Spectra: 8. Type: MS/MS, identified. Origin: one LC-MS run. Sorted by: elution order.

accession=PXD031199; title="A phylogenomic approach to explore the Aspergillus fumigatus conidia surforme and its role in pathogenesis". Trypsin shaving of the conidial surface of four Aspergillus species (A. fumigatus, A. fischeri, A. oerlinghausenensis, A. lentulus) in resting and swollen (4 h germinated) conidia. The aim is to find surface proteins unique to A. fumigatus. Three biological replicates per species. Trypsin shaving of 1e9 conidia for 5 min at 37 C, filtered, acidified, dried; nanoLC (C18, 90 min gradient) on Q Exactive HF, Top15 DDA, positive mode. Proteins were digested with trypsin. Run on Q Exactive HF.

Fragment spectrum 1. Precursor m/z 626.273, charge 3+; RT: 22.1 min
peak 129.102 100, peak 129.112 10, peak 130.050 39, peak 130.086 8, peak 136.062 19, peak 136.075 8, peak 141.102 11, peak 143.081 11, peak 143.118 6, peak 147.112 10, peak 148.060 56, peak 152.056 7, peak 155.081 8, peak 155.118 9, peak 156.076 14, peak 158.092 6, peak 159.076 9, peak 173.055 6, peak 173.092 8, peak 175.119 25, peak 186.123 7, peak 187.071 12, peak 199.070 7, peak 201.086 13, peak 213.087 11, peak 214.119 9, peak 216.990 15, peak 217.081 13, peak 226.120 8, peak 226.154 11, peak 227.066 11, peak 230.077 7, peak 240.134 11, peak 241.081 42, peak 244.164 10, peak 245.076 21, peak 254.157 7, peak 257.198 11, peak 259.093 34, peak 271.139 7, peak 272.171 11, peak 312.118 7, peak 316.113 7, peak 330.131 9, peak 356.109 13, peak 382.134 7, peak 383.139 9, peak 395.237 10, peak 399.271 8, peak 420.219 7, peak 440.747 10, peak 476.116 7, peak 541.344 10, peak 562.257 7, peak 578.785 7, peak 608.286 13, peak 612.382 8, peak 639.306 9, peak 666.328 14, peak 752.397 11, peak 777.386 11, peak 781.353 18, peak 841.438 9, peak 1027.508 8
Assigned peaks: 148.060 (y1), 257.198 (b2), 129.102 (b2++), 399.271 (b4), 541.344 (b6), 612.382 (b7), 1027.508 (b12), 578.785 (b13++), 130.050 (y1-H2O), 259.093 (y2-H2O), 214.119 (AAA internal), 230.077 (GGD internal), 271.139 (AAAG internal), 312.118 (EEA-H2O internal), 316.113 (GEE internal), 330.131 (EEA internal)
Candidates:
1) KKAAAAAGGDGEEAEEDEE (confidence 90%)
Modified residues: none; Molecular formula: C74H117N21O36; Observed mass: 1875.797 Da

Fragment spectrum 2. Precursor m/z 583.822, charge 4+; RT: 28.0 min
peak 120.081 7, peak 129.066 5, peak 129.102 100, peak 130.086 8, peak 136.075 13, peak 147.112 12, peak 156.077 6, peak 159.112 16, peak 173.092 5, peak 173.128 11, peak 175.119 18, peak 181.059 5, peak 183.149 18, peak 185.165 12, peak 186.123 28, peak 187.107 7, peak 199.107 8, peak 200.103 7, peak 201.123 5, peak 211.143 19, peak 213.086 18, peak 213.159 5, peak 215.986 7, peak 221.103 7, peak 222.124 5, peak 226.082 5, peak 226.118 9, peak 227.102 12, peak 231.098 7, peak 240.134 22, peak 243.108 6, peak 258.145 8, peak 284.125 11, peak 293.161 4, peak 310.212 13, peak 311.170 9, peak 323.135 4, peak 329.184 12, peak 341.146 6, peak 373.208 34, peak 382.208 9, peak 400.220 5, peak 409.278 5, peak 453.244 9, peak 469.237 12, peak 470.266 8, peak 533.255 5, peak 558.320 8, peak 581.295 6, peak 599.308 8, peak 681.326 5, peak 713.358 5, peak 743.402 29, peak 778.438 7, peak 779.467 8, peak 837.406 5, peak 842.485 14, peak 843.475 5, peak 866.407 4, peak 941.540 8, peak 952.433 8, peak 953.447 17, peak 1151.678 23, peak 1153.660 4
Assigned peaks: 147.112 (y1), 373.208 (y3), 187.107 (y3++), 558.320 (y5), 743.402 (y7), 941.540 (y9), 1151.678 (y11), 258.145 (b2), 329.184 (b3), 400.220 (b4), 599.308 (b6), 713.358 (b7), 129.102 (y1-H2O), 130.086 (y1-NH3), 240.134 (b2-H2O), 311.170 (b3-H2O), 382.208 (b4-H2O), 453.244 (b5-H2O), 243.108 (GQG internal), 284.125 (PDA internal), 310.212 (PLV internal), 341.146 (PDAG internal), 409.278 (PLVV internal), 469.237 (PDAGK internal)
Candidates:
1) EKAAAQNPDAGKPLVVGQGKPEK (confidence 99%)
Modified residues: none; Molecular formula: C101H170N30O33; Observed mass: 2331.259 Da

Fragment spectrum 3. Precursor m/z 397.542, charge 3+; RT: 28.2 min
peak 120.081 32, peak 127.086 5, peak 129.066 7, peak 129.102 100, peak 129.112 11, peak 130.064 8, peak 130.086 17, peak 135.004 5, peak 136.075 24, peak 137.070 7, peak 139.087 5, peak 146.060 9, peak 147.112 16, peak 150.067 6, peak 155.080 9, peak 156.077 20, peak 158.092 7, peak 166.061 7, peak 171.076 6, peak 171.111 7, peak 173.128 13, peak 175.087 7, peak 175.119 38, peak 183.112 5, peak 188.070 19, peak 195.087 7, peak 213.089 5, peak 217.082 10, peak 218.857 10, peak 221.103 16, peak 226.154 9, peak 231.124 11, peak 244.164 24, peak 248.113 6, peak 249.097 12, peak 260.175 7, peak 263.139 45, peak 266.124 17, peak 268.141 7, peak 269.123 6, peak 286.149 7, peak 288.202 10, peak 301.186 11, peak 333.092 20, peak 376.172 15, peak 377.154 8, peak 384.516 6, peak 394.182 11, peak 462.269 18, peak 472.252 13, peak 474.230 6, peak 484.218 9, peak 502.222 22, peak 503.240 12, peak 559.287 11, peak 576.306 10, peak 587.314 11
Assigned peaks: 175.119 (y1), 288.202 (y2), 462.269 (y4), 576.306 (y5), 286.149 (b2), 502.222 (b4), 158.092 (y1-NH3), 559.287 (y5-NH3), 268.141 (b2-H2O), 269.123 (b2-NH3), 484.218 (b4-H2O), 474.230 (a4), 129.112 (imm(R))
Candidates:
1) ERESLNSSIR (confidence 99%)
Modified residues: none; Molecular formula: C47H83N17O19; Observed mass: 1189.604 Da

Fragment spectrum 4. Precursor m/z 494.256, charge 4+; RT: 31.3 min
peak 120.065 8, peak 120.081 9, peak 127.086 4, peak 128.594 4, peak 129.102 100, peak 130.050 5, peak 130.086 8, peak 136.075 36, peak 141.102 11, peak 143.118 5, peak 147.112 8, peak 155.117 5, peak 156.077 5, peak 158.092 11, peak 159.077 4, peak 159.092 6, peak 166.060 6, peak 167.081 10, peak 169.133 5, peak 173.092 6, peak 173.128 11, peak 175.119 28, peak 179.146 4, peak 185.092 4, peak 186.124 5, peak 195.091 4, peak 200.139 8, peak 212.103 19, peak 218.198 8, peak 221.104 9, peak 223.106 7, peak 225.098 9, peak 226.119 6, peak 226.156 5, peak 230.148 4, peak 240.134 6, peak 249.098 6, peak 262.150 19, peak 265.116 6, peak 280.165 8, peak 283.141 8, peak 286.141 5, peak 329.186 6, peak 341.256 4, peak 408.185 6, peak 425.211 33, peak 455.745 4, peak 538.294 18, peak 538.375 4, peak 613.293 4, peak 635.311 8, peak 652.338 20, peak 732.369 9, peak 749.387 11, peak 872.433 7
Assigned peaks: 175.119 (y1), 262.150 (y2), 425.211 (y3), 538.294 (y4), 652.338 (y5), 749.387 (y6), 200.139 (b2), 329.186 (b3), 872.433 (b8), 158.092 (y1-NH3), 408.185 (y3-NH3), 635.311 (y5-NH3), 732.369 (y6-NH3), 283.141 (PAN internal), 136.075 (imm(Y))
Candidates:
1) AKEATKQDPANAPNIYSR (confidence 98%)
Modified residues: none; Molecular formula: C84H136N26O29; Observed mass: 1972.995 Da

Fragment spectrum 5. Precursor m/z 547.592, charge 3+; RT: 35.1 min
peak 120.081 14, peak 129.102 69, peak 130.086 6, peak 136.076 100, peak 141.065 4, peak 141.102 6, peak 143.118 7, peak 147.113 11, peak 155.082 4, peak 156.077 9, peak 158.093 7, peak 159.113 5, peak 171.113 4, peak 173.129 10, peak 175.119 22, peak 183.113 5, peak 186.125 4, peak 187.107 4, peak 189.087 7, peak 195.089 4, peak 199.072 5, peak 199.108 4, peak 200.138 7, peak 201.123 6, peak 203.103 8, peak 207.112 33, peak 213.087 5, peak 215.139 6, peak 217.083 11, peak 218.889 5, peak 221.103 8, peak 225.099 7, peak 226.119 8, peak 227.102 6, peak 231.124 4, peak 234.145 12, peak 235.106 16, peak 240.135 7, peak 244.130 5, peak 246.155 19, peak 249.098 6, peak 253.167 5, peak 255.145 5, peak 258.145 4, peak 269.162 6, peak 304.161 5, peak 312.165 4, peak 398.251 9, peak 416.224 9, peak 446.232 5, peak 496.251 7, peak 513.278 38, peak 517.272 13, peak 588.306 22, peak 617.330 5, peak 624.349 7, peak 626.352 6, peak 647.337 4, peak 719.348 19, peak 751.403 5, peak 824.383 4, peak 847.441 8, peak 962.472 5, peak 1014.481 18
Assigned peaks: 175.119 (y1), 246.155 (y2), 446.232 (y4), 517.272 (y5), 588.306 (y6), 719.348 (y7), 847.441 (y8), 962.472 (y9), 235.106 (b2), 158.093 (y1-NH3), 207.112 (a2), 240.135 (AVS-H2O internal), 258.145 (AVS internal), 136.076 (imm(Y))
Candidates:
1) YAVSEEDKMAAAEAR (confidence 99%)
Modified residues: none; Molecular formula: C68H109N19O26S; Observed mass: 1639.754 Da
Likely interfering peptide: LRQPESTSDIPSGPR [z=3] - 398.251 (b3), 416.224 (y4), 513.278 (y5), 1014.481 (b9)

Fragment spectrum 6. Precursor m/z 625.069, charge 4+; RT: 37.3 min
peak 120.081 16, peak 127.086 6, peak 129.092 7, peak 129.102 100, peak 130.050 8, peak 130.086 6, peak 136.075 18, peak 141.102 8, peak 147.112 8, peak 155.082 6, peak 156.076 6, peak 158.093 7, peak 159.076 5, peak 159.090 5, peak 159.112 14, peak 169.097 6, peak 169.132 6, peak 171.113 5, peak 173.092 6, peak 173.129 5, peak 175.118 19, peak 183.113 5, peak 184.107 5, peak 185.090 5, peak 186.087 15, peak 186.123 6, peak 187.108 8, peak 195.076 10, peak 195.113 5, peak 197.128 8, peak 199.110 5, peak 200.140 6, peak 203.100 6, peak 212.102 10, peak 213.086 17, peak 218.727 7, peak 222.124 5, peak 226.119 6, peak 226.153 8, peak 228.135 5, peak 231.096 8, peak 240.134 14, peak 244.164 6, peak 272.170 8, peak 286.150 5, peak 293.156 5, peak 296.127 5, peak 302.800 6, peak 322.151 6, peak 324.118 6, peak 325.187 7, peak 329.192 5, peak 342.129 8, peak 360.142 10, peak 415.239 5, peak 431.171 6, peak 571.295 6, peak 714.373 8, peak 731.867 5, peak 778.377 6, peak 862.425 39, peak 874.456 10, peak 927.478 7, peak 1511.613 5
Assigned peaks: 175.118 (y1), 571.295 (y5), 286.150 (y5++), 862.425 (y8), 130.050 (b1), 231.096 (b2), 360.142 (b3), 431.171 (b4), 158.093 (y1-NH3), 213.086 (b2-H2O), 342.129 (b3-H2O), 203.100 (a2), 325.187 (NIP internal)
Candidates:
1) [Acetyl]-STEANIPNGKAPVQSVPGHSAHTR (confidence 90%)
Modified residues: acetylation on the N-terminus; Molecular formula: C105H169N35O36; Observed mass: 2496.247 Da

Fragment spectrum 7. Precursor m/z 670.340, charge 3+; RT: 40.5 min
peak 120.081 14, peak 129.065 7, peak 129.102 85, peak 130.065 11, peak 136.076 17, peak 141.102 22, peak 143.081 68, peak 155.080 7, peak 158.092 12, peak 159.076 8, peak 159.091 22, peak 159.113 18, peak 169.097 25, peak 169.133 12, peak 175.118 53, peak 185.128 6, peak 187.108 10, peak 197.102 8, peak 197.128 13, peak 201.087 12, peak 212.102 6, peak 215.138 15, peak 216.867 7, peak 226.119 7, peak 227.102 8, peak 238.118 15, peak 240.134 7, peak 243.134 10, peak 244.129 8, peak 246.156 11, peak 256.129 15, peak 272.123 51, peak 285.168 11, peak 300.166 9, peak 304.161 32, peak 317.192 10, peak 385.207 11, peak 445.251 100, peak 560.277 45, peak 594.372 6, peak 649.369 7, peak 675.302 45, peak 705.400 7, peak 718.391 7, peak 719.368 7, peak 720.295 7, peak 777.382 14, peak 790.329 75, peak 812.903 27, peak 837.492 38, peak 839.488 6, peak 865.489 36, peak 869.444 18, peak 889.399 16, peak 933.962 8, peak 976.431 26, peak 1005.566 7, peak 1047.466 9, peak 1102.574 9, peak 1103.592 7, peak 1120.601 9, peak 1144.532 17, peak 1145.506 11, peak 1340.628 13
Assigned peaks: 175.118 (y1), 246.156 (y2), 317.192 (y3), 445.251 (y5), 560.277 (y6), 675.302 (y7), 790.329 (y8), 889.399 (y9), 976.431 (y10), 1047.466 (y11), 1340.628 (y14), 777.382 (y16++), 812.903 (y17++), 869.444 (y18++), 933.962 (y19++), 143.081 (b2), 272.123 (b3), 385.207 (b4), 865.489 (b9), 1120.601 (b12), 158.092 (y1-NH3), 300.166 (y3-NH3), 244.129 (a3), 837.492 (a9), 129.065 (AG internal), 141.102 (PA-CO internal), 159.076 (AS internal), 159.113 (SV-CO internal), 169.097 (PA internal), 169.133 (PV-CO internal), 185.128 (LA internal), 187.108 (SV internal), 197.128 (PV internal), 201.087 (AE internal), 215.138 (EL-CO internal), 238.118 (PAS-H2O internal), 243.134 (EL internal), 256.129 (PAS internal), 285.168 (AGR internal)
Candidates:
1) AAELAGRPVPASVDDDGAAAR (confidence 99%)
Modified residues: none; Molecular formula: C83H137N27O31; Observed mass: 2007.998 Da

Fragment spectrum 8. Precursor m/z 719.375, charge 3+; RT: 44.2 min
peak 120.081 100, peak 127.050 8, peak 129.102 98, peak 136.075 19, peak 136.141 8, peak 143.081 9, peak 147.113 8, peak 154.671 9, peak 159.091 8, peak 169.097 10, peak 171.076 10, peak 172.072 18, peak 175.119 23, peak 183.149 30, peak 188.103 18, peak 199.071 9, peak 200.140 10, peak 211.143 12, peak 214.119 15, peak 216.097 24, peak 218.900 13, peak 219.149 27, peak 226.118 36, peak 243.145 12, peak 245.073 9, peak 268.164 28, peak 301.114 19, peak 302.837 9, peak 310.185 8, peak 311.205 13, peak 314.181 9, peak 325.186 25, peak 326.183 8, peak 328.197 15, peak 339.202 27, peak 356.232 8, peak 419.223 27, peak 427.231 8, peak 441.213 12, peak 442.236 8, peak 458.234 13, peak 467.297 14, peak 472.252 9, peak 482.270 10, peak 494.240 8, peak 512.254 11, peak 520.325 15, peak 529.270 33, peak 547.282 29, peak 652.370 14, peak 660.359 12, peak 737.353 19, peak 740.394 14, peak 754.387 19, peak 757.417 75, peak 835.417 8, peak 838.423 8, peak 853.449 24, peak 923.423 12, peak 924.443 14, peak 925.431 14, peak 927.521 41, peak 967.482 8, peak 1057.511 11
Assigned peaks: 419.223 (y4), 547.282 (y6), 660.359 (y7), 757.417 (y8), 216.097 (b2), 458.234 (b4), 529.270 (b5), 754.387 (b7), 853.449 (b8), 427.231 (b8++), 740.394 (y8-NH3), 199.071 (b2-NH3), 737.353 (b7-NH3), 188.103 (a2), 268.164 (PLG internal), 301.114 (NGE internal), 314.181 (NKA internal), 325.186 (PQV internal), 328.197 (GAKA internal), 339.202 (PLGA internal), 467.297 (PLGAK internal), 472.252 (PQVF internal), 120.081 (imm(F))
Candidates:
1) NTNKAPQVFVNGEPLGAKANS (confidence 99%)
Modified residues: none; Molecular formula: C93H150N28O31; Observed mass: 2155.103 Da